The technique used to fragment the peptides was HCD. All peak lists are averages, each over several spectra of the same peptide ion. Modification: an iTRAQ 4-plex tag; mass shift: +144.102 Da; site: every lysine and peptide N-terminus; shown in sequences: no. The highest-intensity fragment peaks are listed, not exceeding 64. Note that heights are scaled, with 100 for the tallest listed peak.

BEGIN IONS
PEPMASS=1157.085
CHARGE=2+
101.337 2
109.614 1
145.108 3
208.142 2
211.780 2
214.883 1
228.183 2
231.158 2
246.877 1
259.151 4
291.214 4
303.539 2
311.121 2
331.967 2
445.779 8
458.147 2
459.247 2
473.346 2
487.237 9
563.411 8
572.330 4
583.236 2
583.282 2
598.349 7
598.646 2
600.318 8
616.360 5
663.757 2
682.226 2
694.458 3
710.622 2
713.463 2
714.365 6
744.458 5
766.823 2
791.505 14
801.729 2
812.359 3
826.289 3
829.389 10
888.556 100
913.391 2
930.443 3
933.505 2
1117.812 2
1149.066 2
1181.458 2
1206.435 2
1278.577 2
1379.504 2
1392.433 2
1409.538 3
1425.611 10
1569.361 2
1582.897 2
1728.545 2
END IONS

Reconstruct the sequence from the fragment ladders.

Given a precursor m/z of 1157.085 and a charge of 2+, the neutral mass equals 2312.155 Da.

y ladder (C-terminus first), start = water + proton (19.018):
y1 291.214: +272.196 = K(+144.10)
y2 563.411: +272.197 = K(+144.10)
y3 694.458: +131.047 = M
y4 791.505: +97.047 = P
y5 888.556: +97.051 = P
Delta (MH+ - last y): 1424.61 = an open gap

b-ion series, N-terminus onward, starting at 1.007 (a proton):
b1 259.151: +258.144 = N with the terminal +144.10
b3 487.237: +228.086 = tentatively M + P, or N + N, order unknown
b4 600.318: +113.081 = L/I
b5 714.365: +114.047 = N
b6 829.389: +115.024 = D
b7 930.443: +101.054 = T
b 1425.611: +495.168 = an open gap

That gives N<228.086>LNDT<495.168>PPMKK; these steps do not settle the rest. I and L are not distinguished.

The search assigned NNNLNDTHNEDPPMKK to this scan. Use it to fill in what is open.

228.086 Da is NN, whose residues add up to 228.086.
495.168 Da is HNED, whose residues add up to 495.171.
Whole peptide: calculated 2312.154 Da, measured 2312.155.

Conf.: near certain
Labelled peaks:
- intact tag, 145.108
- a1, 231.158
- b1, 259.151
- y1, 291.214
- a3, 459.247
- b3, 487.237
- y2, 563.411
- a4, 572.330
- internal-PPMK, 598.349
- b4, 600.318
- y3, 694.458
- b5, 714.365
- y4, 791.505
- b6-NH3, 812.359
- b6, 829.389
- y5, 888.556
- b7, 930.443
- b11, 1425.611